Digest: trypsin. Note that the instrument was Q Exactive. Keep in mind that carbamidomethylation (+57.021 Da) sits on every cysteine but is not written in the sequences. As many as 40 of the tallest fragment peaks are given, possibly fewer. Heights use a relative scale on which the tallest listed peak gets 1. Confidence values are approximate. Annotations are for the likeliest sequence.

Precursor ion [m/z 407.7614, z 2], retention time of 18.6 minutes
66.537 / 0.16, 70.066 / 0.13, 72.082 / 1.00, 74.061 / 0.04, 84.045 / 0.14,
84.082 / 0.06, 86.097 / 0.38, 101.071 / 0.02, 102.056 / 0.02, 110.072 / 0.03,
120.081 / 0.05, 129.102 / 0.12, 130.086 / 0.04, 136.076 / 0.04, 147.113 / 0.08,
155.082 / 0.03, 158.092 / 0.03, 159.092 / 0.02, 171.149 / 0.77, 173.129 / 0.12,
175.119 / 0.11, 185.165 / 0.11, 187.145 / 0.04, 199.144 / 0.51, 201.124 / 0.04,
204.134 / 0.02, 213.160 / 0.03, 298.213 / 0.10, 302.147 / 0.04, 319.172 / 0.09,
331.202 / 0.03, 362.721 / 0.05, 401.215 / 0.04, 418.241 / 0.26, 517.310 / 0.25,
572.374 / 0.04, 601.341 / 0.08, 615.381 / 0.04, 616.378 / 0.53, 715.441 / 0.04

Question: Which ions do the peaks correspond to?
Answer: y1 (175.119), y3 (319.172), y4 (418.241), y5 (517.310), y6 (616.378), y7 (715.441), b2 (199.144), b3 (298.213), y1-NH3 (158.092), y3-NH3 (302.147), y4-NH3 (401.215), a2 (171.149), imm V (72.082)

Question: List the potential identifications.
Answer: VVVVVGSR (prob. 99%)

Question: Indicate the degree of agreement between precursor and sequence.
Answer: Error in ppm: +1.2 (calculated m/z 407.7609).